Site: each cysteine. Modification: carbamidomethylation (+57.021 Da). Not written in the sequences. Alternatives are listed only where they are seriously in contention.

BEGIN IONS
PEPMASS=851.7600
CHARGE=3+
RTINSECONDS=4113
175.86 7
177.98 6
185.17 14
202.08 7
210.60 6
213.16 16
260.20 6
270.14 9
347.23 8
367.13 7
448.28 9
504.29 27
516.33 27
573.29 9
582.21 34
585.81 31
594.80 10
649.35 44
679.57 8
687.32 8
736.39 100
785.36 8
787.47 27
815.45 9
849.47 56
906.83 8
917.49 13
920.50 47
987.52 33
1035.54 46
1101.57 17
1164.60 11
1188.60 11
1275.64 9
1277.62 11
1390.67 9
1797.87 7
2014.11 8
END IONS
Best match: VLFRPSDTANSSNQDALSSNTSLK isolated at M+1 (confidence 0.90)
Elemental formula: C106H174N32O41
Calculated mass: 2551.2514 Da
Matched intensity: 72%
Bonds covered: 15 of 23
Protein match: ER membrane protein complex subunit 5 (MMGT1, Q8N4V1)
Location: 99-122
Species: Homo sapiens
Neutral mass: 2552.258 Da (M+1 peak)
Residues whose order the peaks leave open: V1-L2, F3-R4, P5-D7, T8-A9, N13-Q14, S19-N20, L23-K24
Fragment annotation: a2+ (185.17) | internal NS (202.08) | b2+ (213.16) | y2+ (260.20) | y3+ (347.23) | y4+ (448.28) | b4+ (516.33) | y11-H2O++ (573.29) | b11-H2O++ (585.81) | b11++ (594.80) | y6+ (649.35) | y7+ (736.39) | b7+ (815.45) | y8+ (849.47) | y9+ (920.50) | b9+ (987.52) | y10+ (1035.54) | b10+ (1101.57) | b11+ (1188.60) | b12+ (1275.64) | y12+ (1277.62)

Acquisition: The analysed material came from Homo sapiens. Conditions of this sample: strain: UT-7; material: cultured cells; fraction: SCX fraction 4; method: Q Exactive, label-free. The proteins had been digested by trypsin. Peptides were fragmented with HCD.